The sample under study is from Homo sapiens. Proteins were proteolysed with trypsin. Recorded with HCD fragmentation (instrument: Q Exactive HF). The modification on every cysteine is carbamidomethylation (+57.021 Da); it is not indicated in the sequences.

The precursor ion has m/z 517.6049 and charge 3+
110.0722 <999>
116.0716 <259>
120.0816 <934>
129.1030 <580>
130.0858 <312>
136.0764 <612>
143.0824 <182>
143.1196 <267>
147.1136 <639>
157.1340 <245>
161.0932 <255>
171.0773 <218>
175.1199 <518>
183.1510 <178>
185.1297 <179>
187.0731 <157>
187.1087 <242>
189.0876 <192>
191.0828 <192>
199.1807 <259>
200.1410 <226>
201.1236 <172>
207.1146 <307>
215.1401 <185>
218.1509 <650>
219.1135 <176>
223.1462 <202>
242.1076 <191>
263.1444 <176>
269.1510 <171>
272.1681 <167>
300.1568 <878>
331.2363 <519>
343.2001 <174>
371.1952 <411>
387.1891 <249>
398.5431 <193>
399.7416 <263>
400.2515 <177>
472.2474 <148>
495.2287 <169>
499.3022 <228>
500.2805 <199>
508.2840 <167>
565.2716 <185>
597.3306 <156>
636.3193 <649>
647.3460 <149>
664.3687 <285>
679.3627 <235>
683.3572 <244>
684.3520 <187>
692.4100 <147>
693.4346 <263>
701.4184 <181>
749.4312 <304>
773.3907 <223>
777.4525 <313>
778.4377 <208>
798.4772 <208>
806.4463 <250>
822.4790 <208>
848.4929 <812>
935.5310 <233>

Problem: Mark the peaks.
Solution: 175.1199 -> y1 +R; 565.2716 -> y4 +ENF; 636.3193 -> y5 +A; 387.1891 -> y6^2 +H; 472.2474 -> y8^2 +AV; 495.2287 -> b4; 679.3627 -> b6 +LA; 778.4377 -> b7 +V; 110.0722 -> Imm-H; 120.0816 -> Imm-F

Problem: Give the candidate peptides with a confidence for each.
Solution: [-17.0265]-QFVHLAVHAENFR
Probability correct: 0.99
Alternative assignments: none found

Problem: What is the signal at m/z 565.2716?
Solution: That peak, m/z 565.2716, is y4: the last 4 residues (ENFR), charge 1+.

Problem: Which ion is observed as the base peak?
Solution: m/z 110.0722 is Imm-H: the immonium ion of histidine.

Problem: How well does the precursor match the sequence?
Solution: The calculated m/z equals 517.6003; accordingly, the error equals +8.9 ppm.

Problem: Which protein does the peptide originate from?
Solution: TBC1 domain family member 24 (TBC1D24, Q9ULP9), residues 329 to 341.